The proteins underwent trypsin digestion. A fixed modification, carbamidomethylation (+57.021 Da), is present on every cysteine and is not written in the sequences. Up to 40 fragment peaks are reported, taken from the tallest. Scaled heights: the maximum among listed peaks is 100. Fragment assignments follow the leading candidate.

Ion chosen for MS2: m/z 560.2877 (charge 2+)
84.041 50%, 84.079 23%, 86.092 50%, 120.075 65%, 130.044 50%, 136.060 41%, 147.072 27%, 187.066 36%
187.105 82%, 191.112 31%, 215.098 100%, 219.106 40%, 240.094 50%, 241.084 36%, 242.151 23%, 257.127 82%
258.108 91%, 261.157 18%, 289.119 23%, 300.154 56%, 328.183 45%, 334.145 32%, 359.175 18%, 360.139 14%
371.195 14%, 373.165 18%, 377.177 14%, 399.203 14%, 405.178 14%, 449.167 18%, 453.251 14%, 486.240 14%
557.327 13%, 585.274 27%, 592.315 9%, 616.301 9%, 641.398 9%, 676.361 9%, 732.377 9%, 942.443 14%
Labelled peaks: 84.041 [imm(Q-NH3)] | 86.092 [imm(L/I)] | 130.044 [y1-NH3+] | 147.072 [y1+] | 187.105 [a2+] | 215.098 [b2+] | 258.108 [y2-NH3+] | 300.154 [int IAD] | 328.183 [b3+] | 371.195 [y3-NH3+] | 399.203 [b4+] | 585.274 [b6+] | 732.377 [b7+]
Proposed peptide: DVIADAFLQQ
P(correct): 0.99
Lower-ranked matches: none close
Theoretical neutral mass: 1118.5608 Da
Precursor mass error: +0.1 ppm
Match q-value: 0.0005